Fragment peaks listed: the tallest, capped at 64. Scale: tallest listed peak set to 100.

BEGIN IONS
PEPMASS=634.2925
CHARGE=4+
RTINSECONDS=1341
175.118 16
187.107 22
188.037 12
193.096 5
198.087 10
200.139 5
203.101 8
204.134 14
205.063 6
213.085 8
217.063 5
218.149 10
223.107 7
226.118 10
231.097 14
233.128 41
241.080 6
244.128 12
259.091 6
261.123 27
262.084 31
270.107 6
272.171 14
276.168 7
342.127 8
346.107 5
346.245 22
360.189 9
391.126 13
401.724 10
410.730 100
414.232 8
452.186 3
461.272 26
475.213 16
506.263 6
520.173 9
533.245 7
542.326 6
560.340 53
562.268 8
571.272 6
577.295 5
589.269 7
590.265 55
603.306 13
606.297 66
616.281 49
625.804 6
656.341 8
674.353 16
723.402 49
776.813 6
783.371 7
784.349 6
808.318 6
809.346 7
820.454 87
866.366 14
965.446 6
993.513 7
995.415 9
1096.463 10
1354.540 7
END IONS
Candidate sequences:
1. [Carbamidomethyl]-GM[Oxidation]EETEGTNAAHGEAGVPYVDKAK - very low, 35%
2. another sequence or form - moderate, 65%
Observed mass: 2533.141 Da
Annotated peaks:
b2-CH4SO: 198.087
y2-H2O: 200.139
y2: 218.149
b2: 262.084
y3: 346.245
internal VPY: 360.189
b3: 391.126
y7-H2O²⁺: 401.724
y7²⁺: 410.730
internal VDKA: 414.232
y4: 461.272
internal YVDK: 506.263
b4: 520.173
y5-H2O: 542.326
y5: 560.340
internal PYVDKA: 674.353
y6: 723.402
b16²⁺: 808.318
y7: 820.454

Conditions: Sample organism: Phaeodactylum tricornutum. Sample details: material: cells. The enzyme used for digestion was trypsin. Data acquired on Q Exactive Plus.